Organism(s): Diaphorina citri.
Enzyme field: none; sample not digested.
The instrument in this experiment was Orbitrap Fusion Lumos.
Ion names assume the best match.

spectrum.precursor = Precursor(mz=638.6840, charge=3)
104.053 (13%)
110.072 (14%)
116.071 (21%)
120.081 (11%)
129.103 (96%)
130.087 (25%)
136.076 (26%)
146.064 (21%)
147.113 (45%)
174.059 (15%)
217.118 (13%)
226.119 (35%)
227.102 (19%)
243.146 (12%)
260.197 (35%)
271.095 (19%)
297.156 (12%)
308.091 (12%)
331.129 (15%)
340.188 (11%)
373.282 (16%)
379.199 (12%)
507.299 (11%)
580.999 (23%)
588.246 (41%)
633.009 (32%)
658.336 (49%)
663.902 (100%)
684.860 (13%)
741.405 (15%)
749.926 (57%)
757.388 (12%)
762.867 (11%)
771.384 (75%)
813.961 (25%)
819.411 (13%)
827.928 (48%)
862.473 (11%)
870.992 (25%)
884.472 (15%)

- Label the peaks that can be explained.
  663.902 -> y11^2, 129.103 -> y1-H2O, 771.384 -> b13^2, 749.926 -> y13^2, 658.336 -> b11^2, 827.928 -> b14^2, 147.113 -> y1, 588.246 -> b5, 260.197 -> y2, 633.009 -> precursor-NH3^3, 130.087 -> y1-NH3, 870.992 -> y15^2, 580.999 -> y15^3, 146.064 -> a1, 227.102 -> int(PE), 373.282 -> y3, 174.059 -> b1, 741.405 -> y13-NH3^2, 884.472 -> b15^2, 819.411 -> b14-NH3^2, 104.053 -> immonium M, 243.146 -> int(NK), 762.867 -> b13-NH3^2, 862.473 -> y15-NH3^2, 340.188 -> int(PEL)

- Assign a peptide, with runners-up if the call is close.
  [+42.0106]-MNKGDKRVVMNPELLK (confidence 99%)